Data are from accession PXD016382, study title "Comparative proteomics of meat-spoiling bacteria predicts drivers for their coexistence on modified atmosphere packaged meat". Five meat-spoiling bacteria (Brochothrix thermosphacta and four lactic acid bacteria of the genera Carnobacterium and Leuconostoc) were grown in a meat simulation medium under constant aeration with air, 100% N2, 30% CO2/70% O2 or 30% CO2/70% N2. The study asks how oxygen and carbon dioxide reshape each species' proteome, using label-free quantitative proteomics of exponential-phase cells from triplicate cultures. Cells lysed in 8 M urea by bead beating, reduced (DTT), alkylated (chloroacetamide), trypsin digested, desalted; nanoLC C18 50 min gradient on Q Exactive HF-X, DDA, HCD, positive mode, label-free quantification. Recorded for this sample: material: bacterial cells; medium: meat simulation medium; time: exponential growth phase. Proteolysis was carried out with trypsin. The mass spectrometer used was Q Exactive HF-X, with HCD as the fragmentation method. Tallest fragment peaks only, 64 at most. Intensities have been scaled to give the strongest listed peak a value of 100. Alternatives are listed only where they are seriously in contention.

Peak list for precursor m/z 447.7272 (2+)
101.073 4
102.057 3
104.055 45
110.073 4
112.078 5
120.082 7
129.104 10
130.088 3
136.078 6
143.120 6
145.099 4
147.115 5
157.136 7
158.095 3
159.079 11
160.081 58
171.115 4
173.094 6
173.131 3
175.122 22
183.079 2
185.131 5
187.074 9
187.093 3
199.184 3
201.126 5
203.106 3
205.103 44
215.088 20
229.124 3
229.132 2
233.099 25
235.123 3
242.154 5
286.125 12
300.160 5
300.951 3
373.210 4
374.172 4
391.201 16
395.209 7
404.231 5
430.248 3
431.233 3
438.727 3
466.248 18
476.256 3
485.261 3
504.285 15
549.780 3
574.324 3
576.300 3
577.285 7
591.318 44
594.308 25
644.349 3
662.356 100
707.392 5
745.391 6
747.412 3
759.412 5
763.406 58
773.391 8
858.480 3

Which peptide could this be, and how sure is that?
#1 MTASLSER, high

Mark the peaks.
y6 662.356
y7 763.406
imm(M) 104.055
y5 591.318
a2 205.103
b2 233.099
y1 175.122
b2-H2O 215.088
y3 391.201
y4 504.285
b3-H2O 286.125
internal AS 159.079
internal TA 173.094
y7-H2O 745.391
internal SL 201.126
y3-NH3 374.172
internal TA-CO 145.099
y6-H2O 644.349
y1-NH3 158.095
imm(E) 102.057
internal SL-CO 173.131
Looks chimeric with: DAIQAGYR [z=2] - b2 187.074, b3 300.160, y3 395.209, y4 466.248, y5 594.308, y6 707.392